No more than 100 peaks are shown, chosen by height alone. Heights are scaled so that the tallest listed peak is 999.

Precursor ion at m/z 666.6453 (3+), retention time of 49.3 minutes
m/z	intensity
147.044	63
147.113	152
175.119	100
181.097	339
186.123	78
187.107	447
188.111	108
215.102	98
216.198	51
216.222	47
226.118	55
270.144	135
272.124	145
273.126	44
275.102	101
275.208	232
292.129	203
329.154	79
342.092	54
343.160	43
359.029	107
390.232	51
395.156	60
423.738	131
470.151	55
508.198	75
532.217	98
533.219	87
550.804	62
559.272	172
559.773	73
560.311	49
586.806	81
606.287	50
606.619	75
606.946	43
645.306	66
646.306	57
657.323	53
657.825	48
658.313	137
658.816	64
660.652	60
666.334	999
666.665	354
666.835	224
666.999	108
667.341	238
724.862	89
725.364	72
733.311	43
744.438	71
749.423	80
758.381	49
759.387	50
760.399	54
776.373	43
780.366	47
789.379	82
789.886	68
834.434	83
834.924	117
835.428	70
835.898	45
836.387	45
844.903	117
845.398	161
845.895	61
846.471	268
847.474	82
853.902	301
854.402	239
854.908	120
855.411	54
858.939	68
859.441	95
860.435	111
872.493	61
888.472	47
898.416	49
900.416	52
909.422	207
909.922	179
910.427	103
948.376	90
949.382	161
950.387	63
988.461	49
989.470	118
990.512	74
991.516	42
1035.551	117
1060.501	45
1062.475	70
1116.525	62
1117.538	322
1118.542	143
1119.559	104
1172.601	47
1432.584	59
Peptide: YQEEFEHFQQELDKK (firm)
Mods: none; Chemical formula: C90H128N22O30; Mass error: -1.3 ppm; Matched intensity: 30%; Bonds covered: 9 of 14; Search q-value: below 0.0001; Protein's organism: Mus musculus; Order not shown by the fragments: Y1-Q2, F5-E6, Q9-L12
Annotation:
| m/z | ion |
|---|---|
| 147.113 | y1 |
| 187.107 | y3-17^2 |
| 275.102 | b2-17 |
| 275.208 | y2 |
| 292.129 | b2 |
| 390.232 | y3 |
| 586.806 | y9^2 |
| 724.862 | y11^2 |
| 725.364 | y11^2 isotope |
| 780.366 | y12-18^2 |
| 789.379 | y12^2 |
| 789.886 | y12^2 isotope |
| 844.903 | y13-18^2 |
| 845.398 | y13-17^2 |
| 845.895 | y13-17^2 isotope |
| 853.902 | y13^2 |
| 854.402 | y13^2 isotope |
| 854.908 | y13^2 2nd isotope |
| 855.411 | y13^2 3rd isotope |
| 888.472 | y7 |
| 909.422 | y14-17^2 |
| 909.922 | y14-17^2 isotope |
| 910.427 | y14-17^2 2nd isotope |
| 1035.551 | y8 |
| 1172.601 | y9 |

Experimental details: Species of origin: Mus musculus. Conditions of this sample: strain: C57BL/6; material: jejunum enterocytes. Proteins were cut into peptides with trypsin. The spectra were recorded with HCD fragmentation.